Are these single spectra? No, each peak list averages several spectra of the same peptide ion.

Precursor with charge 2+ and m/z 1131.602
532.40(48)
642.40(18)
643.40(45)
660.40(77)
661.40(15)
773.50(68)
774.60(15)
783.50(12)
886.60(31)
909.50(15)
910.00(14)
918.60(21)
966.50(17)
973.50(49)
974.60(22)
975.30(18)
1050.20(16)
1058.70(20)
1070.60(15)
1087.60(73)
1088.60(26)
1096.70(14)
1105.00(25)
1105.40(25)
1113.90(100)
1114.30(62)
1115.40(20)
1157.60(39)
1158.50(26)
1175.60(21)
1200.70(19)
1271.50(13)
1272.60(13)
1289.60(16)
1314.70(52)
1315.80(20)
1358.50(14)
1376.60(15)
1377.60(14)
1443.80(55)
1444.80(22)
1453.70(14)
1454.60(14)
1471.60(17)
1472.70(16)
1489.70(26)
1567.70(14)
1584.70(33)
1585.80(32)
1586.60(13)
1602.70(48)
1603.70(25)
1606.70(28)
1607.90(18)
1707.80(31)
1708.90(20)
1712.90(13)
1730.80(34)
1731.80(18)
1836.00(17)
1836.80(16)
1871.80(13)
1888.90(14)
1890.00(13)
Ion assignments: 532.40 [y5] | 642.40 [y6-18] | 660.40 [y6] | 661.40 [y6 M+1] | 773.50 [y7] | 774.60 [y7 M+1] | 886.60 [y8] | 918.60 [y16(2+)] | 973.50 [y9] | 974.60 [y9 M+1] | 975.30 [y17(2+)] | 1070.60 [y10-17] | 1087.60 [y10] | 1088.60 [y10 M+1] | 1157.60 [b10-18] | 1175.60 [b10] | 1200.70 [y11] | 1271.50 [b11-18] | 1272.60 [b11-17] | 1289.60 [b11] | 1314.70 [y12] | 1315.80 [y12 M+1] | 1358.50 [b12-18] | 1376.60 [b12] | 1377.60 [b12 M+1] | 1443.80 [y13] | 1444.80 [y13 M+1] | 1471.60 [b13-18] | 1489.70 [b13] | 1584.70 [b14-18] | 1585.80 [b14-18 M+1] | 1602.70 [b14] | 1603.70 [b14 M+1] | 1606.70 [y14] | 1707.80 [y15] | 1708.90 [y15 M+1] | 1712.90 [b15-18] | 1730.80 [b15] | 1731.80 [b15 M+1] | 1836.00 [y16] | 1836.80 [y16 M+1] | 1871.80 [b17-17] | 1888.90 [b17] | 1890.00 [b17 M+1]
Suggested sequence: ELAIQTYENLNSLIQGTNLK (0.99)
Mods: none | Elemental formula: C99H164N26O34 | Backbone bonds with an ion: 14 of 19

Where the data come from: This one is from Schizosaccharomyces pombe. The data were collected using CID fragmentation. Fragments were measured at unit resolution, so match them within 0.5 m/z.